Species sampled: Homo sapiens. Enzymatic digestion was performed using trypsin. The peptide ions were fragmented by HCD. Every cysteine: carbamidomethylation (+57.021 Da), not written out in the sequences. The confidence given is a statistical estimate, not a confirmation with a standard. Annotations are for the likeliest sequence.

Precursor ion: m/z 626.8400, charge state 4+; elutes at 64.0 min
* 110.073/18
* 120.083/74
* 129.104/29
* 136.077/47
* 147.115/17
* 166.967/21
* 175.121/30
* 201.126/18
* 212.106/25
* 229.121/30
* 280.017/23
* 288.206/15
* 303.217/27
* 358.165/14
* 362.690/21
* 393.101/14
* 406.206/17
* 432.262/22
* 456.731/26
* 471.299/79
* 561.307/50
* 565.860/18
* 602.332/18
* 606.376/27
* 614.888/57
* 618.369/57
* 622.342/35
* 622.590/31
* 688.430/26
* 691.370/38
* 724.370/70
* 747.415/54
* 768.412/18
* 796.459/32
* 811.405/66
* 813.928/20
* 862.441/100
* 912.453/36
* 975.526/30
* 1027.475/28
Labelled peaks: 175.121 [y(1)+], 303.217 [y(2)+], 432.262 [y(3)+], 561.307 [y(4)+], 724.370 [y(5)+], 362.690 [y(5)++], 811.405 [y(6)+], 406.206 [y(6)++], 912.453 [y(7)+], 456.731 [y(7)++], 1027.475 [y(8)+], 606.376 [b(11)-H2O++], 622.342 [prec-H2O++++], 622.590 [prec-NH3++++], 110.073 [immonium H], 120.083 [immonium F], 136.077 [immonium Y]
Peptide candidates:
  (+42.01)-GLAHAIRLLLEFTDTSYEEKR: 0.90
Modifications: acetylation on the N-terminus
Calculated monoisotopic mass: 2503.3071 Da
Error: +9.5 ppm
Bond coverage: 8 of 20
Protein match: Glutathione S-transferase Mu 3 (GSTM3, P21266)
Taxon: Homo sapiens
Precursor neutral mass: 2503.331 Da
Residues the ladder does not order: G1-T13